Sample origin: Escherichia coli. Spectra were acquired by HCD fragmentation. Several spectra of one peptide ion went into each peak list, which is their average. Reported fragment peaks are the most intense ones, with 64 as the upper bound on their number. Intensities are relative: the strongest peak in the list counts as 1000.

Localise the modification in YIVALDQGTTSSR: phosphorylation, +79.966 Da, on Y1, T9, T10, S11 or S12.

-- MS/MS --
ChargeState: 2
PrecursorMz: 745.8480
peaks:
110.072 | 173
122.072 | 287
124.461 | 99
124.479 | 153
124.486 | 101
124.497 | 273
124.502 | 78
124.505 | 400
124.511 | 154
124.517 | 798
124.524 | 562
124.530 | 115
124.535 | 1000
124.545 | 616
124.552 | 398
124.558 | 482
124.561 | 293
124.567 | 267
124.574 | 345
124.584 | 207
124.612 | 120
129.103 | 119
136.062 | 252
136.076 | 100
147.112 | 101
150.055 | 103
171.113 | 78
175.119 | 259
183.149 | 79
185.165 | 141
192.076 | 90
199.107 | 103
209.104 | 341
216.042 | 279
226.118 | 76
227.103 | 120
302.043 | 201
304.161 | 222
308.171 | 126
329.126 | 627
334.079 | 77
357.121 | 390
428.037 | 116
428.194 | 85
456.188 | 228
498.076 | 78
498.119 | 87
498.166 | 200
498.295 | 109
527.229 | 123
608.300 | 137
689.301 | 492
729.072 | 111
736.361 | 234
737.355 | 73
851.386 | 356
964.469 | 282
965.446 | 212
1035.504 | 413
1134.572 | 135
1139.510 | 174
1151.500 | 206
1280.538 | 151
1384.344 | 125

Agreement with b2 at 357.121, y8 at 851.386 and y10 at 1035.504 is found for Y1 but not for T9. The observation of b2 at 357.121, y8 at 851.386 and y10 at 1035.504 is consistent with Y1 and inconsistent with T10. Take b2 at 357.121, y8 at 851.386 and y10 at 1035.504: this evidence fits Y1 and not S11. Assigned site Y1: Y(ph)IVALDQGTTSSR.

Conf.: high, 98%
Annotated peaks:
136.076: immonium Y
175.119: y1
216.042: a1
329.126: a2
357.121: b2
428.194: a3
456.188: b3
527.229: b4
608.300: y6
736.361: y7
737.355: y7 isotope
851.386: y8
964.469: y9
1035.504: y10
1134.572: y11